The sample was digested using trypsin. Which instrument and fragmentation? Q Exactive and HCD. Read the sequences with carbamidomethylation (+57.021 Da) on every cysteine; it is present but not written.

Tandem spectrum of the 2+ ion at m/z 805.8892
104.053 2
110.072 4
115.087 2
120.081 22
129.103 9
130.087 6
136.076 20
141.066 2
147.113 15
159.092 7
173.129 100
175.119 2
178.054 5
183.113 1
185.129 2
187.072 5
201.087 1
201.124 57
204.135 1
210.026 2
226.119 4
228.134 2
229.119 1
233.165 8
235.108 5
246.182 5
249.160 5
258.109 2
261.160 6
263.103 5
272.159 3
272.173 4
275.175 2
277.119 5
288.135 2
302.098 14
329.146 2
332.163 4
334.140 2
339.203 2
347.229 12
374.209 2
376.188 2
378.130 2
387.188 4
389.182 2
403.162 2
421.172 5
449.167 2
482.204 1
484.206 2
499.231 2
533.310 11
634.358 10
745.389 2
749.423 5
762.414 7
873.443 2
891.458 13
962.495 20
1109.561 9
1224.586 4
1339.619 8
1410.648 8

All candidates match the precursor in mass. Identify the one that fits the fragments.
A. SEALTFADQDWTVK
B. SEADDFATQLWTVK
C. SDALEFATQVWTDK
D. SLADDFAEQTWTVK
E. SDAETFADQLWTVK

Answer: D (SLADDFAEQTWTVK).

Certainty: very strong
Fragment ions: 120.081: Imm-F; 129.103: y1-H2O; 130.087: y1-NH3; 147.113: y1; 159.092: Imm-W; 173.129: a2; 183.113: b2-H2O; 185.129: internal LA; 187.072: internal AD; 201.087: internal AE; 201.124: b2; 235.108: internal DF-CO; 246.182: y2; 258.109: internal EQ; 263.103: internal DF; 272.159: b3; 288.135: internal TW; 302.098: internal ADD; 329.146: internal AEQ; 334.140: internal DFA; 347.229: y3; 378.130: internal DDF; 387.188: b4; 389.182: internal TWT; 449.167: internal ADDF; 484.206: b5-H2O; 533.310: y4; 634.358: y5; 745.389: y6-NH3; 762.414: y6; 873.443: y7-H2O; 891.458: y7; 962.495: y8; 1109.561: y9; 1224.586: y10; 1339.619: y11; 1410.648: y12